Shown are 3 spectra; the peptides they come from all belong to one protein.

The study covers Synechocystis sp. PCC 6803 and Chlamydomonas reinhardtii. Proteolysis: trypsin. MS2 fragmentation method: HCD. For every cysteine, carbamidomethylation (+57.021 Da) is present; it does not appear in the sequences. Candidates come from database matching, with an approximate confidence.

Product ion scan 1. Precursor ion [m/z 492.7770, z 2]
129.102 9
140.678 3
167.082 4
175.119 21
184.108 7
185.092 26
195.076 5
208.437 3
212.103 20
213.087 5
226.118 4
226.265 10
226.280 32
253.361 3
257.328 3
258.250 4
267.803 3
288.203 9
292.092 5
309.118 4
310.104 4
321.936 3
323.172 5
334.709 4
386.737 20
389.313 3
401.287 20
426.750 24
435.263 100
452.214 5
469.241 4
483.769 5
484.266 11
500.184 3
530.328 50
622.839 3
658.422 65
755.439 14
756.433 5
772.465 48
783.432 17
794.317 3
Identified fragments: 175.119 (y1), 288.203 (y2), 401.287 (y3), 530.328 (y4), 658.422 (y5), 772.465 (y6), 386.737 (y6++), 435.263 (y7++), 213.087 (b2), 755.439 (y6-NH3), 426.750 (y7-NH3++), 195.076 (b2-H2O), 309.118 (b3-H2O), 310.104 (b3-NH3), 185.092 (a2), 483.769 (precursor-H2O++), 484.266 (precursor-NH3++), 184.108 (PN-CO internal), 212.103 (PN internal), 469.241 (PNKE internal)
Top candidate: DPNKELLR (near certain)

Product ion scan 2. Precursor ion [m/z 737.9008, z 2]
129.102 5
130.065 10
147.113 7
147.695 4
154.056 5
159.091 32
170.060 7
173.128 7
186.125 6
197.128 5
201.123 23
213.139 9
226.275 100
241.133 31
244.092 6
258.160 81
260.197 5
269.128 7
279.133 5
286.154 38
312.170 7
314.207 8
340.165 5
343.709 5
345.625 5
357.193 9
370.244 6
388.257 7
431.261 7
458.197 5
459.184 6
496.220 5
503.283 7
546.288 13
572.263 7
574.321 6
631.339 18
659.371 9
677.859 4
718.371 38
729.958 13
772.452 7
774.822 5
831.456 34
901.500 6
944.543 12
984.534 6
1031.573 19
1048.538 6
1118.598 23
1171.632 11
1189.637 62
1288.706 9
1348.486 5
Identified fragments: 147.113 (y1), 260.197 (y2), 388.257 (y3), 503.283 (y4), 574.321 (y5), 631.339 (y6), 718.371 (y7), 831.456 (y8), 944.543 (y9), 1031.573 (y10), 1118.598 (y11), 1189.637 (y12), 1288.706 (y13), 286.154 (b2), 357.193 (b3), 129.102 (y1-H2O), 370.244 (y3-H2O), 1171.632 (y12-H2O), 258.160 (a2), 173.128 (SL-CO internal), 201.123 (SL internal), 244.092 (DQ internal), 314.207 (SLL internal), 159.091 (imm W)
Top candidate: WVASSLLSGADQIK (near certain)

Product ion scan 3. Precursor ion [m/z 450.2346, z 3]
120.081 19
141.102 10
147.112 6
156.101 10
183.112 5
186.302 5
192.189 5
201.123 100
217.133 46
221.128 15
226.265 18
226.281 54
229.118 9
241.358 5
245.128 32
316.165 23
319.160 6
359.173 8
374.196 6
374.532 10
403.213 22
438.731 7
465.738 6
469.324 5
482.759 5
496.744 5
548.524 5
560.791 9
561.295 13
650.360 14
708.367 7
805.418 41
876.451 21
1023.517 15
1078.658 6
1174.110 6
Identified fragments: 147.112 (y1), 319.160 (y3), 561.295 (y5), 708.367 (y6), 805.418 (y7), 403.213 (y7++), 876.451 (y8), 438.731 (y8++), 1023.517 (y9), 560.791 (y10++), 374.196 (y10+++), 229.118 (b2), 201.123 (a2), 217.133 (PF-CO internal), 245.128 (PF internal), 316.165 (PFA internal), 359.173 (PFN internal), 120.081 (imm F)
Top candidate: DIPFAPFNKGDK (near certain)

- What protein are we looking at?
  Eukaryotic translation initiation factor 3 subunit 7 (CHLRE_05g242300v5, A0A2K3DSI2, Chlamydomonas reinhardtii).

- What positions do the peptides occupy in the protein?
  DIPFAPFNKGDK (28-39), WVASSLLSGADQIK (425-438), DPNKELLR (501-508).

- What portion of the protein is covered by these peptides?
  34 of 567 residues covered (6%).